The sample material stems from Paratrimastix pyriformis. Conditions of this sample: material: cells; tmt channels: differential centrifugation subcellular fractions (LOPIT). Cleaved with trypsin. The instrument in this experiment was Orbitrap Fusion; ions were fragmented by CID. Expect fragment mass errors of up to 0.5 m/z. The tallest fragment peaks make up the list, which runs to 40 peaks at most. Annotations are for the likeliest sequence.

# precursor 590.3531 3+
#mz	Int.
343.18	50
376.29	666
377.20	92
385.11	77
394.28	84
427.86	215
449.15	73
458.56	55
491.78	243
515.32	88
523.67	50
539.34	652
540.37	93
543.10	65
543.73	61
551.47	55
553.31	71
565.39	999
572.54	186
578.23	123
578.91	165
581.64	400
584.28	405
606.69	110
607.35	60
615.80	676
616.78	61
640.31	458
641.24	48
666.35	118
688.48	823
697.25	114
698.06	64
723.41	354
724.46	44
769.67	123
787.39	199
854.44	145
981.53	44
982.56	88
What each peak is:
376.29	y1 +K(+229.16)
539.34	y2 +Y
640.31	y3 +T
787.39	y4 +F
394.28	y4^2
523.67	y6^2 +MQ
343.18	b1 +(+229.16)-I
553.31	b3 +PL
666.35	b4 +L
723.41	b5 +G
854.44	b6 +M
427.86	b6^2
982.56	b7 +Q
491.78	b7^2
565.39	b8^2 +F
615.80	b9^2 +T
697.25	b10^2 +Y
449.15	y5-H2O^2
606.69	b9-H2O^2
688.48	b10-H2O^2
584.28	prec-H2O^3
377.20	y1 isotope
540.37	y2 isotope
641.24	y3 isotope
724.46	b5 isotope
Match: (+229.16)-IPLLGMQFTYK(+229.16), probability 99%
Molecular formula: C79[13C]8H139N15[15N]2O19S
Calculated mass: 1768.0363 Da
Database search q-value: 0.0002
Protein: RRM domain-containing protein (PAPYR_166, A0ABQ8V1I8)
Stretches of unproven order: P2-L3